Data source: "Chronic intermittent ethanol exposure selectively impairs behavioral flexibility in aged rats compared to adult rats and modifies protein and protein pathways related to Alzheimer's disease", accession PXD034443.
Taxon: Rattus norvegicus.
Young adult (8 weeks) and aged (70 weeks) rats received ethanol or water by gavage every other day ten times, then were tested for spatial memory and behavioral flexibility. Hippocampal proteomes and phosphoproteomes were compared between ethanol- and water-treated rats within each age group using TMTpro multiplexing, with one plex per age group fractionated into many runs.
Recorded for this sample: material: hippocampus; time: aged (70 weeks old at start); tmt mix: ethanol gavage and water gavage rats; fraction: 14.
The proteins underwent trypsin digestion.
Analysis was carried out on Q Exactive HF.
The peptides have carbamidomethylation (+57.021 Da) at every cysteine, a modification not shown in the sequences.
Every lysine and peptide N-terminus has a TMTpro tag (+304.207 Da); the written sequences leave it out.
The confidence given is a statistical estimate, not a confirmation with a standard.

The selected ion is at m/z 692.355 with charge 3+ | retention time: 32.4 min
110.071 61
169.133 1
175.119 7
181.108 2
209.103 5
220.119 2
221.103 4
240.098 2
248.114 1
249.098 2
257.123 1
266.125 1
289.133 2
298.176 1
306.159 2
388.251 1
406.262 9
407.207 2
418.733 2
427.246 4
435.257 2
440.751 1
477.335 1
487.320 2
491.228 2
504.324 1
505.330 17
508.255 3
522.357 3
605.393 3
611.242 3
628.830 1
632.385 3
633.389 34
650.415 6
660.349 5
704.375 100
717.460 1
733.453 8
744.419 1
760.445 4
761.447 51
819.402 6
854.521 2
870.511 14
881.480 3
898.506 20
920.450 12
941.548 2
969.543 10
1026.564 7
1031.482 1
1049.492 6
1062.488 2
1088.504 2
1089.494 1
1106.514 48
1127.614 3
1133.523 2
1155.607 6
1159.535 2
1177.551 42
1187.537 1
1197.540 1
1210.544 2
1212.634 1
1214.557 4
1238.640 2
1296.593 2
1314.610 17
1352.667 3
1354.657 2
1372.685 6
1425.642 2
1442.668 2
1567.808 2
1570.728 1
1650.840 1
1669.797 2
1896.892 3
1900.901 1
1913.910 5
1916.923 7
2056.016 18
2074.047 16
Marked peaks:
| m/z | ion |
|---|---|
| 110.071 | Imm-H |
| 175.119 | y1+ |
| 181.108 | internal-HA-CO |
| 209.103 | internal-HA |
| 257.123 | internal-QQ |
| 266.125 | internal-QH |
| 289.133 | y2-NH3+ |
| 298.176 | internal-PVT |
| 306.159 | y2+ |
| 406.262 | b1+ |
| 407.207 | y3+ |
| 440.751 | b5-H2O++ |
| 477.335 | a2+ |
| 487.320 | b2-H2O+ |
| 491.228 | y4-NH3+ |
| 505.330 | b2+ |
| 508.255 | y4+ |
| 605.393 | a3+ |
| 628.830 | b9++ |
| 633.389 | b3+ |
| 704.375 | y6+ |
| 733.453 | a4+ |
| 744.419 | b4-NH3+ |
| 761.447 | b4+ |
| 819.402 | y7+ |
| 870.511 | a5+ |
| 881.480 | b5-NH3+ |
| 898.506 | b5+ |
| 920.450 | y8+ |
| 941.548 | a6+ |
| 969.543 | b6+ |
| 1026.564 | b7+ |
| 1031.482 | y9-H2O+ |
| 1049.492 | y9+ |
| 1088.504 | y10-H2O+ |
| 1089.494 | y10-NH3+ |
| 1106.514 | y10+ |
| 1127.614 | a8+ |
| 1155.607 | b8+ |
| 1159.535 | y11-H2O+ |
| 1177.551 | y11+ |
| 1238.640 | b9-H2O+ |
| 1296.593 | y12-H2O+ |
| 1314.610 | y12+ |
| 1354.657 | b10-NH3+ |
| 1425.642 | y13-NH3+ |
| 1442.668 | y13+ |
| 1567.808 | b12+ |
| 1570.728 | y14+ |
| 1650.840 | b13-H2O+ |
| 1669.797 | y15+ |
Best match: TVQQHAGETDPVTTMR, 0.99
Modified residues: only the fixed ones; Explained intensity: 82%; Backbone bonds with an ion: 14 of 15; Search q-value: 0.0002; Protein's organism: Rattus norvegicus; Order taken from the database: P11-V12